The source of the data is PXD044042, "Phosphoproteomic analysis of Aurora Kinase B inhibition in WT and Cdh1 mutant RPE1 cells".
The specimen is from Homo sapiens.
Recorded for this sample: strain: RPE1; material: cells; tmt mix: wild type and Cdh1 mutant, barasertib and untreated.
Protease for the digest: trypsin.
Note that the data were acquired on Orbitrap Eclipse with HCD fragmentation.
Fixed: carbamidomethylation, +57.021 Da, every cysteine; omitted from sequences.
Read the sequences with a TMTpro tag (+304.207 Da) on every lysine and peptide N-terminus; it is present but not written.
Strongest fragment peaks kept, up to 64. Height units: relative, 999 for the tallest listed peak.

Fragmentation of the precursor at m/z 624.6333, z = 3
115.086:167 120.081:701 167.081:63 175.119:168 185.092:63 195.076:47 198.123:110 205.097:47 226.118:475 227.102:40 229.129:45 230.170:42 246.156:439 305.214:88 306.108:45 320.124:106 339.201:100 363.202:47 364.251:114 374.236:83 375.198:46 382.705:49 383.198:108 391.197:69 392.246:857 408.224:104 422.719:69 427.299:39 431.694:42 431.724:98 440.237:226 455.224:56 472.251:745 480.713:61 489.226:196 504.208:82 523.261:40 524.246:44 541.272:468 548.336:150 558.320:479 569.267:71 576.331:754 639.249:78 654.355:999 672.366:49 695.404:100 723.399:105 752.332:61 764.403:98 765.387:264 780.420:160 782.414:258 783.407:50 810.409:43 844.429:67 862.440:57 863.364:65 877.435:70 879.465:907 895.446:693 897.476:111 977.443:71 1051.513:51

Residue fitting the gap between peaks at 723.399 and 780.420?
The two peaks differ by 57.021; this matches glycine (G), residue mass 57.021.

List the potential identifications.
SPSFGDPQLS(ph)PEAR (0.99)

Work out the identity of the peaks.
{"imm F": 120.081, "internal-PS-H2O": 167.081, "y1": 175.119, "internal-PS": 185.092, "internal-PQ-CO": 198.123, "internal-FG": 205.097, "internal-PQ": 226.118, "internal-PE": 227.102, "y2-NH3": 229.129, "y2": 246.156, "tag ion": 305.214, "internal-FGD": 320.124, "internal-PQL": 339.201, "a1": 364.251, "y3": 375.198, "b1": 392.246, "y7-H2O++": 431.694, "y8-H3PO4++": 440.237, "y4-NH3": 455.224, "y4": 472.251, "y8-NH3++": 480.713, "y8++": 489.226, "internal-PSFGD": 504.208, "y5-H3PO4": 541.272, "a3": 548.336, "b3-H2O": 558.320, "b3": 576.331, "y5": 639.249, "y6-H3PO4": 654.355, "a4": 695.404, "b4": 723.399, "y6": 752.332, "b5": 780.420, "y7-H3PO4": 782.414, "y7-NH3": 863.364, "b6-H2O": 877.435, "y8-H3PO4": 879.465, "b6": 895.446, "y8": 977.443, "y10-H3PO4": 1051.513}

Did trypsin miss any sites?
Zero.

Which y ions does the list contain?
y1, y2, y3, y4, y5, y6 and y8.

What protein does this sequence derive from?
Supervillin (SVIL, O95425), residues 261 to 274.